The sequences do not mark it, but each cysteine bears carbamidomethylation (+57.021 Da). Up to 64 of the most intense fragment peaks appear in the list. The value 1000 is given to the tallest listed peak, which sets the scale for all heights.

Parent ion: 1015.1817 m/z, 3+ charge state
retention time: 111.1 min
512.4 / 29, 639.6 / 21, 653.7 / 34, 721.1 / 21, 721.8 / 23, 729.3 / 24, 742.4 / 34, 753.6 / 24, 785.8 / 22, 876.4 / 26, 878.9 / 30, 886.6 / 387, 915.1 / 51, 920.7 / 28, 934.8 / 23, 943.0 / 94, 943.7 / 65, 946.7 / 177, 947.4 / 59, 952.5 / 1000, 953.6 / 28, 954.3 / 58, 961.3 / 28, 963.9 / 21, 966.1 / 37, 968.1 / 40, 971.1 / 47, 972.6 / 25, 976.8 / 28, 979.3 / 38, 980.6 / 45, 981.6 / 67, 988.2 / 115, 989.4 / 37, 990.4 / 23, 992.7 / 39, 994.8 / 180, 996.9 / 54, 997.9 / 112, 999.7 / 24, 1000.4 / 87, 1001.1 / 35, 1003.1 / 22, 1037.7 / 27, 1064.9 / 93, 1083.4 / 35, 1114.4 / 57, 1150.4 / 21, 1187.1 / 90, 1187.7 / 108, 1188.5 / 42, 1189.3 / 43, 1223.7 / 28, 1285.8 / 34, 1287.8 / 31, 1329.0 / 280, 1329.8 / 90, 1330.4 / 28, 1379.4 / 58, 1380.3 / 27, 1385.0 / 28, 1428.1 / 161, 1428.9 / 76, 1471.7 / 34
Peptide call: TSPTPSVFVELGEEELEAVTARPEAVER as its M+1 isotope (0.30)
Neutral mass: 3042.523 Da (M+1 peak)
Peaks accounted for: y24³⁺ (886.6), y17²⁺ (943.0), y26³⁺ (952.5), y21²⁺ (1187.1), y24²⁺ (1329.0), y25²⁺ (1379.4), y26²⁺ (1428.1)

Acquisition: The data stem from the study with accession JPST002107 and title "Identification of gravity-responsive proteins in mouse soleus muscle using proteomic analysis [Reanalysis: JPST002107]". Taxonomy: Mus musculus. Protease: trypsin. These are CID spectra acquired on LTQ Orbitrap Elite. Expect fragment mass errors of up to 0.5 m/z.